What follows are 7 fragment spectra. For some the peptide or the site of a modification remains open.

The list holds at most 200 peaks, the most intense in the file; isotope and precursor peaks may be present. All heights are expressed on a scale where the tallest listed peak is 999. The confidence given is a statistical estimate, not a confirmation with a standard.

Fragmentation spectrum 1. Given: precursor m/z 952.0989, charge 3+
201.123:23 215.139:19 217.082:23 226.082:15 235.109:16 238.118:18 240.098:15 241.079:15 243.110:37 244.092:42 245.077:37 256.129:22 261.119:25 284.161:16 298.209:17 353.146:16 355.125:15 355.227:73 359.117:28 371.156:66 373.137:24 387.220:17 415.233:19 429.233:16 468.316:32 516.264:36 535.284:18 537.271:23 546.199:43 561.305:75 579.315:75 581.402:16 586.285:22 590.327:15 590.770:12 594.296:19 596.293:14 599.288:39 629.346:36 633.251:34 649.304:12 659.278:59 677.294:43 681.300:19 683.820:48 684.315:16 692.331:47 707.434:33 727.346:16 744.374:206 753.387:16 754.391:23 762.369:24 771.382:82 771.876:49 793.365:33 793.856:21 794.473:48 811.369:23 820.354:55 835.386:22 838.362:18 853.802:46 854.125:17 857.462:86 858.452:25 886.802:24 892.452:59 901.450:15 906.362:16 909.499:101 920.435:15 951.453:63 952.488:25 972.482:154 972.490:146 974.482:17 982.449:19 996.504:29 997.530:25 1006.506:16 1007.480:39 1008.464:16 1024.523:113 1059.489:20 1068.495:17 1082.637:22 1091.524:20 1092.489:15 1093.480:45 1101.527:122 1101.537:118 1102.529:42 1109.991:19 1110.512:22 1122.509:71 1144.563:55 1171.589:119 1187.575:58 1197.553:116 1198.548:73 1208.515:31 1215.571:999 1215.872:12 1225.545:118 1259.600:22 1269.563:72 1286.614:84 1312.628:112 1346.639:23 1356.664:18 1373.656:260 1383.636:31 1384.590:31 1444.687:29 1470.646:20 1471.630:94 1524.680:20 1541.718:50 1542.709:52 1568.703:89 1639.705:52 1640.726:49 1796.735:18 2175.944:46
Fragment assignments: nothing assigned
Assignment: none found

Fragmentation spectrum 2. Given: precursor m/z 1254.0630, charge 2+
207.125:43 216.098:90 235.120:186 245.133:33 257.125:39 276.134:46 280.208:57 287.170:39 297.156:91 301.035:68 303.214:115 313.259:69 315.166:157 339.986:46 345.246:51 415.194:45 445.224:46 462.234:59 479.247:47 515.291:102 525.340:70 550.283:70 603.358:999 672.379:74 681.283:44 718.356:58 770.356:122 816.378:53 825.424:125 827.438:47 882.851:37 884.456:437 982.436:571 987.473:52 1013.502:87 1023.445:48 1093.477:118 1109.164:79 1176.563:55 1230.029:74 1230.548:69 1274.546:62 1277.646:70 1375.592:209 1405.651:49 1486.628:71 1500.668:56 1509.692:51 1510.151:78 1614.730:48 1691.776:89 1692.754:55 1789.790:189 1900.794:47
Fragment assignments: nothing assigned
Assignment: no peptide assigned

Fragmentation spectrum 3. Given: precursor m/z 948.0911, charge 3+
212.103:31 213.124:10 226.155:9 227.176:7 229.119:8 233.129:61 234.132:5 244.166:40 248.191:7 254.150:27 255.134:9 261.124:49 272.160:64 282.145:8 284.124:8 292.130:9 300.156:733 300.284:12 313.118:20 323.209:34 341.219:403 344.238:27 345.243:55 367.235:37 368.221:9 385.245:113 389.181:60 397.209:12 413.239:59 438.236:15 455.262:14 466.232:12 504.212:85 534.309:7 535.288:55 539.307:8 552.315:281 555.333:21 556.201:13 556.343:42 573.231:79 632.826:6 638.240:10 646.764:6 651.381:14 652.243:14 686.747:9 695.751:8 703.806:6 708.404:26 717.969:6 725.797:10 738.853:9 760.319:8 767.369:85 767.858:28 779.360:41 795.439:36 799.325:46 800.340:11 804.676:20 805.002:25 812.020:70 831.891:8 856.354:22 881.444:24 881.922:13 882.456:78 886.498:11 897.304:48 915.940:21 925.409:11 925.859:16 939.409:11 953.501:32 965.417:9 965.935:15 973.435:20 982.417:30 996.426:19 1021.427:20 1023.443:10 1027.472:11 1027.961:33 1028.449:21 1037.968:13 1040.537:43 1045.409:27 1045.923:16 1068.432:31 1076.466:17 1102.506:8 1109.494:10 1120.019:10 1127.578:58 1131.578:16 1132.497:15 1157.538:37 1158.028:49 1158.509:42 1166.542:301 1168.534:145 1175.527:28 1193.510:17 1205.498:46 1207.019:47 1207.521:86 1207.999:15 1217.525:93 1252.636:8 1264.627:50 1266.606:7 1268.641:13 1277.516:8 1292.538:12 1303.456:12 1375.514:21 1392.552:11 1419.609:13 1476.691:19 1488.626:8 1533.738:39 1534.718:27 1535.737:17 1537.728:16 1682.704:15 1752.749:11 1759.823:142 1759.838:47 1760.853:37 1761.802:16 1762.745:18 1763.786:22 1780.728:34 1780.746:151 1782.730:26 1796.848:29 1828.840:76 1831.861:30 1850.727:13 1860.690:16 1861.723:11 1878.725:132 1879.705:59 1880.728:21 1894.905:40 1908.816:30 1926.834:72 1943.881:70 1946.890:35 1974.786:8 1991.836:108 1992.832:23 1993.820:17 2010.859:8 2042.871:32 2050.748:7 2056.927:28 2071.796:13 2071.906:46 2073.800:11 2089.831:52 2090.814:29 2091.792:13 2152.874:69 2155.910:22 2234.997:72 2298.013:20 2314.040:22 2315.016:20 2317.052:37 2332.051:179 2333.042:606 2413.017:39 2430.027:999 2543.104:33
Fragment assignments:
244.17  y2 +PK
341.22  y3 +P
455.26  y4 +N
552.32  y5 +P
651.38  y6 +V
708.40  y7 +G
795.44  y8 +S
953.50  y10 +AS
1040.54  y11 +S
1127.58  y12 +S
1264.63  y13 +H
738.85  y15^2 +PD
1533.74  y16 +G
767.37  y16^2
831.89  y17^2 +E
1759.82  y18 +P
1926.83  y19 +S[Phospho]
1021.43  y20^2 +D
2430.03  y23 +PYQ
2543.10  y24 +I
300.16  b3 +ADL
413.24  b4 +I
226.16  y2-H2O
323.21  y3-H2O
438.24  y4-NH3
535.29  y5-NH3
1828.84  y19-H3PO4
1908.82  y19-H2O
1943.88  y20-H3PO4
2152.87  y21-NH3
2235.00  y22-H3PO4
2332.05  y23-H3PO4
2413.02  y23-NH3
282.15  b3-H2O
272.16  a3
385.25  a4
212.10  int PN
227.18  int LI
229.12  int DL
233.13  int PY-CO
254.15  int GVP
261.12  int PY
284.12  int PEG
292.13  int YQ
389.18  int PYQ
504.21  int PYQD
234.13  int PY-CO 13C
Assignment: ADLIPYQDS[Phospho]PEGPDHSSASSGVPNPPK
Conf.: very high
Formula: C119H181N32O47P

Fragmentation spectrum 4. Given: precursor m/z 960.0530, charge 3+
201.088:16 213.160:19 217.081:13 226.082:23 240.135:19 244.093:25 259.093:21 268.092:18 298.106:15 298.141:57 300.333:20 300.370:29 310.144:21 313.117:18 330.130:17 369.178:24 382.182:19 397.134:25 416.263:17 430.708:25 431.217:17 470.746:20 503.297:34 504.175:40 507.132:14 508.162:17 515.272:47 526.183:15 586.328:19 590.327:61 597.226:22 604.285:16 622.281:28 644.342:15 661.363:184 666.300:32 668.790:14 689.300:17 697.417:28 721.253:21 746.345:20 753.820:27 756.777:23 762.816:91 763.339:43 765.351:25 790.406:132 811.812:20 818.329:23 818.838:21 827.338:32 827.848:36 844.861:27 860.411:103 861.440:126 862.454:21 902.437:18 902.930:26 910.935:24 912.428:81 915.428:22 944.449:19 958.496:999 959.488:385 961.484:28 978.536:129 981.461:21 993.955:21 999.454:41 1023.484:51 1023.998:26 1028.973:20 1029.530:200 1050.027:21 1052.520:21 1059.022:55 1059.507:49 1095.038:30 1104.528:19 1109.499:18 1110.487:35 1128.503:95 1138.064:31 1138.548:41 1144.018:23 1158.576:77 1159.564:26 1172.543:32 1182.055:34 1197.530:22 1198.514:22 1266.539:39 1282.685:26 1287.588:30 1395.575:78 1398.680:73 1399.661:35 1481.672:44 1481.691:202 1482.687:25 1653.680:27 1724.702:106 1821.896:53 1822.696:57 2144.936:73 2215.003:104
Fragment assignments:
416.26  y4
503.30  y5 +S
590.33  y6 +S
661.36  y7 +A
790.41  y8 +E
861.44  y9 +A
431.22  y9^2
1029.53  y11 +AP
515.27  y11^2
1158.58  y12 +E
213.16  b2 +VI
765.35  b7
912.43  b8 +F
999.45  b9 +S
1128.50  b10 +E
644.34  y7-NH3
470.75  y10-H2O^2
1110.49  b10-H2O
1197.53  b11-H3PO4
811.81  b14-H3PO4^2
1822.70  b16-H3PO4
240.14  int APA
298.14  int EAP
330.13  int EEA
369.18  int EAPA
Assignment: VIGQDHDFSES[Phospho]S[Phospho]EEEAPAEASSGALR
Conf.: high
Formula: C112H174N32O53P2

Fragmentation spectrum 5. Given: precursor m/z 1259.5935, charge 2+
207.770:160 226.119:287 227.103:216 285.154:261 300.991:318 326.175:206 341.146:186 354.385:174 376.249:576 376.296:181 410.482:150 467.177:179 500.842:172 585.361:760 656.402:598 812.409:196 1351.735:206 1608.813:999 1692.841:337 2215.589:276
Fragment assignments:
585.36  y5
656.40  y6 +A
1351.74  y12
1608.81  y14 +PC[Carbamidomethyl]
812.41  b8-H3PO4
227.10  int PE
285.15  int NGL
Assignment: AENGLLMT[Phospho]PC[Carbamidomethyl]YTANFVAPEVLK
Conf.: low

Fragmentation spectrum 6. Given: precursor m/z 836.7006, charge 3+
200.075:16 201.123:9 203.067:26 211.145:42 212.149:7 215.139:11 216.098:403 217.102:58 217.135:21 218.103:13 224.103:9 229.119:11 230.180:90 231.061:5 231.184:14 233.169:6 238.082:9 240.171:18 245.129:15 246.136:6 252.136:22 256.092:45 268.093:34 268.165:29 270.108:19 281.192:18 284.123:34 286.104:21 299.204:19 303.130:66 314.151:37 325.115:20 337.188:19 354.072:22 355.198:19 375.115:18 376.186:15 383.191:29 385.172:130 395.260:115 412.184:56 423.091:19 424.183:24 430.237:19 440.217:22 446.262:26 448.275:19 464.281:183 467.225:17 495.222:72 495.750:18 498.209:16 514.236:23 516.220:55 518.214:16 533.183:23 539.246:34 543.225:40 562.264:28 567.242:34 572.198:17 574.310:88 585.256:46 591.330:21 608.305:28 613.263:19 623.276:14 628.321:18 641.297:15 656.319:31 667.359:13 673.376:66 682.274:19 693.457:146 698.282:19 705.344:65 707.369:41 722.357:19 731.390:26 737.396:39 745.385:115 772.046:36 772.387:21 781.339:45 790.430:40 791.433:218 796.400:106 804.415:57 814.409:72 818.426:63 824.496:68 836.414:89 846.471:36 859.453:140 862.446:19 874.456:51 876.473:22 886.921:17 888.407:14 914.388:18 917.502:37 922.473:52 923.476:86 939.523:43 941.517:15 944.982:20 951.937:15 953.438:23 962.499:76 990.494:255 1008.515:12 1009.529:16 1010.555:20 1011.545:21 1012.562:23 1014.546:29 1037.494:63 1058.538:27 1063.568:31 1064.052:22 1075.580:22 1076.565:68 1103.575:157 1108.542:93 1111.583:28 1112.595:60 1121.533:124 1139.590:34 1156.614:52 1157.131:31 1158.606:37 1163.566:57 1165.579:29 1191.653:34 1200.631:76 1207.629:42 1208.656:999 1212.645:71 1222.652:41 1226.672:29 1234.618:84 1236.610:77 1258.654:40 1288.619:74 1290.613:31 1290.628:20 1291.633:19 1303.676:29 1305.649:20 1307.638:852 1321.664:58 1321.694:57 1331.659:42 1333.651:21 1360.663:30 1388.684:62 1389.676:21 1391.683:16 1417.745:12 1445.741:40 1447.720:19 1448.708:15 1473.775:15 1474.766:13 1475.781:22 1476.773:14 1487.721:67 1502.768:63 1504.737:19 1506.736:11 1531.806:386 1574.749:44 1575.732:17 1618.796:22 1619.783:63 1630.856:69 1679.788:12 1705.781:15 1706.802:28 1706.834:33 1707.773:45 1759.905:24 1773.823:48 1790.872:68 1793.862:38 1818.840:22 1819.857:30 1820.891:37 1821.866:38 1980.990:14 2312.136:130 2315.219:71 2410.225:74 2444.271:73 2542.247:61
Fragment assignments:
737.40  y6
874.46  y7 +H
1158.61  y10 +GNL
1321.66  y11 +Y
1531.81  y13 +PL
1759.91  y15 +EV
944.98  y16^2 +E
354.07  b3 +S[Phospho]GE
256.09  b3-H3PO4
423.09  b4-H3PO4
Assignment: S[Phospho]GES[Phospho]VEEVPLYGNLHYLQTGR
Conf.: high
Formula: C103H160N28O41P2

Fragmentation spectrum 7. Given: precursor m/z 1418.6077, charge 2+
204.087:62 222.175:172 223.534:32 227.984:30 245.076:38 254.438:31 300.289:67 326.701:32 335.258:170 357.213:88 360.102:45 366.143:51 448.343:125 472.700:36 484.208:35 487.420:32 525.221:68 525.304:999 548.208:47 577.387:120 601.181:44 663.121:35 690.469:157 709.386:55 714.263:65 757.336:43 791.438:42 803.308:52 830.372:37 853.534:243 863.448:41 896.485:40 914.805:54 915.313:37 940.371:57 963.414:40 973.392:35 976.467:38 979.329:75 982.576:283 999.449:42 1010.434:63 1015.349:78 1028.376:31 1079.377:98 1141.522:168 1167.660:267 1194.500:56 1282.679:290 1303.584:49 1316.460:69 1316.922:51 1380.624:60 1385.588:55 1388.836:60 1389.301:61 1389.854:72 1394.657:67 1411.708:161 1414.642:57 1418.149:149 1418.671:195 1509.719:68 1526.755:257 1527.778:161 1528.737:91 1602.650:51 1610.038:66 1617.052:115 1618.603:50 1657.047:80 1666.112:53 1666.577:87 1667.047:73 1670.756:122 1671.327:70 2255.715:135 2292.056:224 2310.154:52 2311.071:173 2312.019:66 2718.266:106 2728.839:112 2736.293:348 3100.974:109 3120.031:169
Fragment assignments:
357.21  y4
525.30  y6 +PA
709.39  y8 +PS
1141.52  y12
1303.58  b13
757.34  b8-H2O
Assignment: STSPSDSLPC[Carbamidomethyl]SLAGS[Phospho]PAPS[Phospho]PAPSPAPAGL
Conf.: low

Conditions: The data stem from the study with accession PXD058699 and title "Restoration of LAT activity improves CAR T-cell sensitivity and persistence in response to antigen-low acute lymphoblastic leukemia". The biological source of the sample is Homo sapiens. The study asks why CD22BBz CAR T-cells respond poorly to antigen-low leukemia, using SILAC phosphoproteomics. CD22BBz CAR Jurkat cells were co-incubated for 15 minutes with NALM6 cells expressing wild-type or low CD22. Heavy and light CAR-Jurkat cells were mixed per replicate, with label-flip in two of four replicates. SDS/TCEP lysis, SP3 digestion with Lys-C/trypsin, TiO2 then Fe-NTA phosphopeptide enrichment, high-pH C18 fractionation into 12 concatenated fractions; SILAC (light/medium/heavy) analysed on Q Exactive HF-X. Proteins were subjected to digestion with trypsin. Data acquired on Q Exactive HF-X. Processing: isotope clusters collapsed and converted to charge 1; other peaks left as measured.